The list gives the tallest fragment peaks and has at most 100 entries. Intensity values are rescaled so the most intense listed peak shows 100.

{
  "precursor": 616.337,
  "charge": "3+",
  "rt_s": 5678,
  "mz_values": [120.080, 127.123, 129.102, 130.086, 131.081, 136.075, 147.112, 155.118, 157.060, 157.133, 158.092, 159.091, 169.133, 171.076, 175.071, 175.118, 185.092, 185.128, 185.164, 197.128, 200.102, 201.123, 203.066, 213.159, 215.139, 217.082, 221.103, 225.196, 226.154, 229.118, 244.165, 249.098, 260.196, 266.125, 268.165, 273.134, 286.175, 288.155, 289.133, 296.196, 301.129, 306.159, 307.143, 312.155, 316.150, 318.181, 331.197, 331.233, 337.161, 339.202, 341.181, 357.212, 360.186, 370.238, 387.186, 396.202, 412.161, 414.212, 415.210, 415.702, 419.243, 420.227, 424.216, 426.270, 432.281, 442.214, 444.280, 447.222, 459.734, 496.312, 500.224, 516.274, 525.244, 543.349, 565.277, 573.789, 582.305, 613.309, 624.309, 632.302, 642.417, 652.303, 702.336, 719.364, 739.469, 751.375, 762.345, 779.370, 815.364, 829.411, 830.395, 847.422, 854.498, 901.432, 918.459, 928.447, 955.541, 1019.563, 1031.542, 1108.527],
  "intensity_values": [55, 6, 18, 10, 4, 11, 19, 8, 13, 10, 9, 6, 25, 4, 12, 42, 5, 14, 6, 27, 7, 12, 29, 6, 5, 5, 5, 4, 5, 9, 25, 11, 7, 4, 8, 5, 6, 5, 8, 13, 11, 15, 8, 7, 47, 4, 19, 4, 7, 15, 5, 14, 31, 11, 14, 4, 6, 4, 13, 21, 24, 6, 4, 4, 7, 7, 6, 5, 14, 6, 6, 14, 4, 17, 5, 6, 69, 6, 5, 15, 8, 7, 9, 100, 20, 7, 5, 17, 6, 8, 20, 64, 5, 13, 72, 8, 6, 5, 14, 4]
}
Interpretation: (+26)-KYEQGFITDPVVLSPK (moderate, 70%); alternatively other (very low, 30%)
Peak annotations:
120.080,Imm-F
127.123,a1
129.102,y1-18
130.086,y1-17
136.075,Imm-Y
147.112,y1
155.118,b1
226.154,y2-18
244.165,y2
296.196,PVV internal
312.155,DPV internal
318.181,b2
331.197,y3
370.238,y7^2
419.243,y8-17^2
426.270,y4-18
444.280,y4
447.222,b3
496.312,PVVLS internal
543.349,y5
632.302,b5
642.417,y6
739.469,y7
751.375,a6
762.345,b6-17
779.370,b6
854.498,y8
955.541,y9
1108.527,b9

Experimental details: Origin (species): Homo sapiens. Recorded for this sample: strain: OCI-AML5; material: cells. The protease here was trypsin. How were the spectra acquired? On Q Exactive HF, using HCD.